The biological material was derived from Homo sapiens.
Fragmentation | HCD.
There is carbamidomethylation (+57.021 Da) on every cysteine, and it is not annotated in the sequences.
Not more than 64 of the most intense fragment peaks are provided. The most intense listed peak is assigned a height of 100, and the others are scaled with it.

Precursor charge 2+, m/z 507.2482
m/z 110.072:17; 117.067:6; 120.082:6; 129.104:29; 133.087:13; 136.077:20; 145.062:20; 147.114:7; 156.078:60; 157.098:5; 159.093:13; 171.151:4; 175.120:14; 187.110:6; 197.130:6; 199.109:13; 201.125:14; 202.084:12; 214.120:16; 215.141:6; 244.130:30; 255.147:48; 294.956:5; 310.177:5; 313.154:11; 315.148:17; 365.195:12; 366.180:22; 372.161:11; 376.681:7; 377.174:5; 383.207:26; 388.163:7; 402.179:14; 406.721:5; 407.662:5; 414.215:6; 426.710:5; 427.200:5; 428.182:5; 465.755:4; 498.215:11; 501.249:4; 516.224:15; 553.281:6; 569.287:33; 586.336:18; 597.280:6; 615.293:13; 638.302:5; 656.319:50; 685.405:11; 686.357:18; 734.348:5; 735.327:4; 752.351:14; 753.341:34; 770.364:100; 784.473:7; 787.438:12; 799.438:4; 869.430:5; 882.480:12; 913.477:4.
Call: SGVNSWQVH (99%)
Modified residues: none
Molecular formula: C44H64N14O14
Calculated mass: 1012.4726 Da
Precursor error: +9.1 ppm
Intensity explained: 69%
Precursor neutral mass: 1012.482 Da
Annotation: 110.072 is immonium H | 117.067 is a2 | 129.104 is internal GV-CO | 145.062 is b2 | 156.078 is y1 | 157.098 is internal GV | 159.093 is immonium W | 202.084 is internal NS | 214.120 is internal VN | 244.130 is b3 | 255.147 is y2 | 315.148 is internal WQ | 365.195 is y3-H2O | 366.180 is y3-NH3 | 376.681 is y6-H2O²⁺ | 377.174 is y6-NH3²⁺ | 383.207 is y3 | 388.163 is internal NSW | 402.179 is internal SWQ | 414.215 is internal WQV | 426.710 is y7-NH3²⁺ | 427.200 is b5-H2O | 428.182 is b5-NH3 | 501.249 is internal SWQV | 516.224 is internal NSWQ | 569.287 is y4 | 656.319 is y5 | 752.351 is y6-H2O | 753.341 is y6-NH3 | 770.364 is y6 | 869.430 is y7